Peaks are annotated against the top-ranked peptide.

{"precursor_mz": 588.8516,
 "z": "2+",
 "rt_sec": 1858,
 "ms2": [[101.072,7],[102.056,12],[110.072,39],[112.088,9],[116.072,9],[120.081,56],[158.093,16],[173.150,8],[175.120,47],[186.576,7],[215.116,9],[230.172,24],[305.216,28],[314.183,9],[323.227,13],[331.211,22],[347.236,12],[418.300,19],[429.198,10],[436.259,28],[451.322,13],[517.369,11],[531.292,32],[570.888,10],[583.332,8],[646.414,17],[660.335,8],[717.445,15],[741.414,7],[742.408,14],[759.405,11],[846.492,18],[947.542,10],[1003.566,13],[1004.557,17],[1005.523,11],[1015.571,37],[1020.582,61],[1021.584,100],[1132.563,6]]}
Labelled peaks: 175.120 (y1) | 331.211 (y3) | 531.292 (y5) | 660.335 (y6) | 759.405 (y7) | 418.300 (b1) | 517.369 (b2) | 646.414 (b3) | 717.445 (b4) | 846.492 (b5) | 158.093 (y1-NH3) | 215.116 (y2-NH3) | 314.183 (y3-NH3) | 429.198 (int VEAE) | 102.056 (E immonium) | 112.088 (R-NH3 immonium) | 305.216 (intact tag)
Proposed peptide: [TMTpro]-LVEAEVGR 99%
Formula: C45[13C]7H90N12[15N]2O16 | Calculated mass: 1175.6835 Da | Mass error: +4.4 ppm | Matched intensity: 36% | Bonds covered: 6 of 7 | Protein: Protocadherin-8 (Pcdh8, Q7TSK3) | Protein's organism: Mus musculus

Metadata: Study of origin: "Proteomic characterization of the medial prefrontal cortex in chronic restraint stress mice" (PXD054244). Sample origin: Mus musculus. The sample: material: medial prefrontal cortex. Digestion: trypsin. Note that the instrument was Orbitrap Fusion Lumos.